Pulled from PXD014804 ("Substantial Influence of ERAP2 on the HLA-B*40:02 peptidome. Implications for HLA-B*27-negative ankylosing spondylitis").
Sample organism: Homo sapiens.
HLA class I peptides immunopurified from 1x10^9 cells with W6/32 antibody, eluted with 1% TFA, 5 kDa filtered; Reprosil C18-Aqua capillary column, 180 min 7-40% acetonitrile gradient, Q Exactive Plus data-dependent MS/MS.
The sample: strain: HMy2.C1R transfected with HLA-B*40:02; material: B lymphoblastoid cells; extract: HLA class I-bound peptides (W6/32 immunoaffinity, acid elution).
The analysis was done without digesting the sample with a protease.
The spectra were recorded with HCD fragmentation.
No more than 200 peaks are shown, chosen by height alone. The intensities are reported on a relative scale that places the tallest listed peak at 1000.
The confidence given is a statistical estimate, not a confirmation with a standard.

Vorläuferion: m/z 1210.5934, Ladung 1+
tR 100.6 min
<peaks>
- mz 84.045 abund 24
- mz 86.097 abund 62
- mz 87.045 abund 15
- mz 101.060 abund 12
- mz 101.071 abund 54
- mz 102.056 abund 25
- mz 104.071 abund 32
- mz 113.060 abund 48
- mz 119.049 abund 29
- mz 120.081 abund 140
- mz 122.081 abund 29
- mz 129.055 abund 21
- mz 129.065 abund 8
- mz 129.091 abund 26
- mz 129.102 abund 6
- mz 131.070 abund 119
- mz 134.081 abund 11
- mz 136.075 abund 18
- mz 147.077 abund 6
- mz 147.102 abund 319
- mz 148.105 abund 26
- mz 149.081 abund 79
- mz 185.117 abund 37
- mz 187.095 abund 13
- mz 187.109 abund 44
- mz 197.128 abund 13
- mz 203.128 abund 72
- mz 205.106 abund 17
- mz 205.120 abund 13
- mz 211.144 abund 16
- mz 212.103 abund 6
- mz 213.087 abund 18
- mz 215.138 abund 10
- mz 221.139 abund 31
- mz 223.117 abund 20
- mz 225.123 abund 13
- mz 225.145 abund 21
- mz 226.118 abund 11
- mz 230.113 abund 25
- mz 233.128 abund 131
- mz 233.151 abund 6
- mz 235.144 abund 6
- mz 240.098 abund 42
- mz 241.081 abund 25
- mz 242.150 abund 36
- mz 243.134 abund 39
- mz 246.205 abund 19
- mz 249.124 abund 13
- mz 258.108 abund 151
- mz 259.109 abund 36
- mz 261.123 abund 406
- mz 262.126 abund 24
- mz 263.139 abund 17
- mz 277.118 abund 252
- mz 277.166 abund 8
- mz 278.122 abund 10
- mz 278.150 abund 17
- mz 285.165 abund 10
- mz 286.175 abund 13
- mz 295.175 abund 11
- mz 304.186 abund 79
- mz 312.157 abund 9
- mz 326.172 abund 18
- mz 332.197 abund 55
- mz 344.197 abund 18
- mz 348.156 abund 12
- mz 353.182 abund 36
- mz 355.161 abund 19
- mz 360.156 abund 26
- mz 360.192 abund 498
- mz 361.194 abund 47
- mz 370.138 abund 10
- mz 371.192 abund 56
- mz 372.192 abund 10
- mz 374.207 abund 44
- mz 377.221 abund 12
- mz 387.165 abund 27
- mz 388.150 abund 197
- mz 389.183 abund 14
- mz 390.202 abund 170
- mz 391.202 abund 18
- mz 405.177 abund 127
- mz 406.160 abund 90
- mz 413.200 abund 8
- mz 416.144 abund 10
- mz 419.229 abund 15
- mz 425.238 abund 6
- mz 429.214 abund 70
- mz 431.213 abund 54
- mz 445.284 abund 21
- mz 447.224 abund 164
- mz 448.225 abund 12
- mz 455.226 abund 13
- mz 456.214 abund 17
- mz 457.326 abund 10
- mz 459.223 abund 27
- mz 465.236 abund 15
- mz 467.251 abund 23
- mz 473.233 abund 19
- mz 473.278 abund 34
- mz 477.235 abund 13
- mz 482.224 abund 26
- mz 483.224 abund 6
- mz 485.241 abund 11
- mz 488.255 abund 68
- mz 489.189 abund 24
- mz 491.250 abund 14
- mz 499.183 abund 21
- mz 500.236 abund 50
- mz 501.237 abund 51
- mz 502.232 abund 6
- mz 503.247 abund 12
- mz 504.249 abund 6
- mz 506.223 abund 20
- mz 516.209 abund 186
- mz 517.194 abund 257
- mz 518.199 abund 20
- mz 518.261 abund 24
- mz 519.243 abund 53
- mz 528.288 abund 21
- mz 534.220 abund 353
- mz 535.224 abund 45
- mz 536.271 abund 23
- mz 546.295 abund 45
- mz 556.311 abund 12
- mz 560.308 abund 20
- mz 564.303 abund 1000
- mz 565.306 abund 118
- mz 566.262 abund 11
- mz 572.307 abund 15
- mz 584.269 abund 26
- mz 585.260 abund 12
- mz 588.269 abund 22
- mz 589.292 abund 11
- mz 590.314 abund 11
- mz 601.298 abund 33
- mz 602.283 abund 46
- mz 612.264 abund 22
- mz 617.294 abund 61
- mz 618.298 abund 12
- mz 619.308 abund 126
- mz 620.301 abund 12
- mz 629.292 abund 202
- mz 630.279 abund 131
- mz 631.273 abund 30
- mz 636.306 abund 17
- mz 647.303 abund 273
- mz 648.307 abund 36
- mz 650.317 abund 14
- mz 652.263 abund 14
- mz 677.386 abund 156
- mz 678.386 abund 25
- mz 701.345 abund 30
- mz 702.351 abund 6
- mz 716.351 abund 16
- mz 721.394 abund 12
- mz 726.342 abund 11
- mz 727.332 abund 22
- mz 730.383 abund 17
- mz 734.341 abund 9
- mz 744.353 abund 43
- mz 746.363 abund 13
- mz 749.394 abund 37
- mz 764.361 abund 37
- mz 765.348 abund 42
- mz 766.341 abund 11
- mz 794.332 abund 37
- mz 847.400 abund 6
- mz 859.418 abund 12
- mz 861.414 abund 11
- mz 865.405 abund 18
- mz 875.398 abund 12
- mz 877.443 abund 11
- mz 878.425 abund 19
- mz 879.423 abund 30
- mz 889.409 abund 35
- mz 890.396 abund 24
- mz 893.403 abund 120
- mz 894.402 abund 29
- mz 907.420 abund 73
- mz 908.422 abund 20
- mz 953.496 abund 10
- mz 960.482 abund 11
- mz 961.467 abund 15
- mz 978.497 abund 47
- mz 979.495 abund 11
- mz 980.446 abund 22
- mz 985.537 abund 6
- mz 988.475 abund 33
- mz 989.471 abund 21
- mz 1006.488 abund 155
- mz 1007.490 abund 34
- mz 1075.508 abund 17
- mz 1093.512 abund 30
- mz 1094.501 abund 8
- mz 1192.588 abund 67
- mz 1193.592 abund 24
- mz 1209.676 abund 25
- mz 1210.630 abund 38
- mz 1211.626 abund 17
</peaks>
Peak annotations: 205.12 -> y(2) +SV | 304.19 -> y(3) +V | 467.25 -> y(4) +Y | 564.30 -> y(5) +P | 677.39 -> y(6) +L | 953.50 -> y(8) +FE | 258.11 -> b(2) +QE | 405.18 -> b(3) +F | 534.22 -> b(4) +E | 647.30 -> b(5) +L | 744.35 -> b(6) +P | 907.42 -> b(7) +Y | 1006.49 -> b(8) +V | 1093.51 -> b(9) +S | 187.11 -> y(2)-18 | 286.18 -> y(3)-18 | 546.30 -> y(5)-18 | 629.29 -> b(5)-18 | 630.28 -> b(5)-17 | 726.34 -> b(6)-18 | 727.33 -> b(6)-17 | 889.41 -> b(7)-18 | 890.40 -> b(7)-17 | 988.48 -> b(8)-18 | 1075.51 -> b(9)-18 | 101.07 -> a(1) | 230.11 -> a(2) | 506.22 -> a(4) | 619.31 -> a(5) | 879.42 -> a(7) | 978.50 -> a(8) | 1192.59 -> precursor-18 | 360.19 -> int. PYV | 372.19 -> int. FEL-18 | 374.21 -> int. LPY | 388.15 -> int. EFE-18 | 390.20 -> int. FEL | 406.16 -> int. EFE | 447.22 -> int. PYVS | 473.28 -> int. LPYV | 503.25 -> int. ELPY | 519.24 -> int. EFEL | 84.05 -> immonium E-18 | 86.10 -> immonium L/I | 102.06 -> immonium E | 120.08 -> immonium F | 136.08 -> immonium Y | 259.11 -> b(2)+i | 361.19 -> int. PYV+i | 391.20 -> int. FEL+i | 448.23 -> int. PYVS+i | 504.25 -> int. ELPY+i | 535.22 -> b(4)+i | 565.31 -> y(5)+i | 648.31 -> b(5)+i | 678.39 -> y(6)+i | 908.42 -> b(7)+i | 979.50 -> a(8)+i | 989.47 -> b(8)-18+i | 1007.49 -> b(8)+i | 1193.59 -> precursor-18+i
Candidate sequences:
#1 QEFELPYVSV	0.90
Monoisotopic mass: 1209.5918 Da | Precursor error: -4.7 ppm | Cleavages seen: 8 of 9 | Observed mass: 1209.586 Da | Order not fixed by the main ion series: Q1-E2